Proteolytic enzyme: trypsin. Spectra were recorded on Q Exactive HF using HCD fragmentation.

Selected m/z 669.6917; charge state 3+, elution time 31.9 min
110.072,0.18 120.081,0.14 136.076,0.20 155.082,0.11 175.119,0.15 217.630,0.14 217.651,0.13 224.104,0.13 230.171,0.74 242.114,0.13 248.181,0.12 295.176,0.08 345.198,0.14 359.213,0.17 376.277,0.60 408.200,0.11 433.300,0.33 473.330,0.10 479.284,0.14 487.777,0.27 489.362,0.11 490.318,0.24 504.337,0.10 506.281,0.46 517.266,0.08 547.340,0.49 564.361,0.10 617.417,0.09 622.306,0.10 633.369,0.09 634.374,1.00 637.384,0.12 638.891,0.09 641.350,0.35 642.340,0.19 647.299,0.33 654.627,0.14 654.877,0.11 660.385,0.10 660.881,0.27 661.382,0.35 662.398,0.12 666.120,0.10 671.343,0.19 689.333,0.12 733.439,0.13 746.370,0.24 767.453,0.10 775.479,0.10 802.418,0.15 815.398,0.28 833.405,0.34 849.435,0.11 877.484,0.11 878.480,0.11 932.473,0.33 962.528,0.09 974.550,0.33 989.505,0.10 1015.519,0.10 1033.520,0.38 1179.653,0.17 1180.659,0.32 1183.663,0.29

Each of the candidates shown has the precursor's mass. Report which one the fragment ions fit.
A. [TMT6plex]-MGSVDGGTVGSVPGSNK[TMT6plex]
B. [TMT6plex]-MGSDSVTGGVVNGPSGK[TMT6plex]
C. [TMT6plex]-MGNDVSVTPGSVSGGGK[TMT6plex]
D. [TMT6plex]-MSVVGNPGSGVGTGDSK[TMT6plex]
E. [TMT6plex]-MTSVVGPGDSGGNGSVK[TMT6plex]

Pick C, [TMT6plex]-MGNDVSVTPGSVSGGGK[TMT6plex]. The counts of b and y ions that match are 7 for A, 2 for B, 14 for C, 1 for D and 2 for E.

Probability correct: 99%
Fragment matches: y5 (634.374) | whole tag (230.171) | y1 (376.277) | y4 (547.340) | b8 (1033.520) | b6 (833.405) | b4 (647.299) | y9 (974.550) | y2 (433.300) | b7 (932.473) | b6-H2O (815.398) | y9 2+ (487.777) | y3 (490.318) | b5 (746.370) | int. PGS (242.114) | int. PGS-H2O (224.104) | y6 (733.439) | int. PG (155.082) | y8 (877.484) | b8-H2O (1015.519)